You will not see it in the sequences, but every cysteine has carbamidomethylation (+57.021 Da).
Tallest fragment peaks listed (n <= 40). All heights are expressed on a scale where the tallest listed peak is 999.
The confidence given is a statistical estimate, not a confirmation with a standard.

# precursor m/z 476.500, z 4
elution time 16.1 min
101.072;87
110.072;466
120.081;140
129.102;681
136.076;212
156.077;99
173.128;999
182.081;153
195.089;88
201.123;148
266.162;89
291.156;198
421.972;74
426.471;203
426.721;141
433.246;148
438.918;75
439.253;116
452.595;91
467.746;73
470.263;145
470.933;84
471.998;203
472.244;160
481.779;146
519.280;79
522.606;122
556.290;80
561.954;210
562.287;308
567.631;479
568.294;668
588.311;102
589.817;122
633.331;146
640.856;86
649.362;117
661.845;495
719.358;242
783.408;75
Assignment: SLHKN(+0.98)GSSEKREVRQF (highly likely)
Modified residues: deamidation on N5
Share of listed intensity explained: 58%
Cleavages seen: 7 of 15
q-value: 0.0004
Source protein: Receptor-type tyrosine-protein phosphatase S (PTPRS, Q13332)
Protein positions: 1535-1550
Organism: Homo sapiens
Fragment matches: y7^2+ (481.779), y9^2+ (589.817), y10^2+ (633.331), y11^2+ (661.845), y12^2+ (719.358), y13^2+ (783.408), y13^3+ (522.606), y14^3+ (568.294), y14^4+ (426.471), b2 (201.123), b5^2+ (291.156), a2 (173.128), precursor-H2O^4+ (471.998), precursor-NH3^4+ (472.244), internal HK (266.162), immonium Q (101.072), immonium H (110.072), immonium F (120.081), y14^4+ M+1 (426.721)

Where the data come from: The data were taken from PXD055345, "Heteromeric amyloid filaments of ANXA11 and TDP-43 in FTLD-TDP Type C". Source organism: Homo sapiens. The sample: material: prefrontal cortex, sarkosyl-insoluble filament extract; clinical group: FTLD-TDP type C; extract: sarkosyl-insoluble, chymotrypsin digest; fraction: 2. The digesting enzyme was chymotrypsin. MS/MS on Q Exactive Plus, fragmentation by HCD.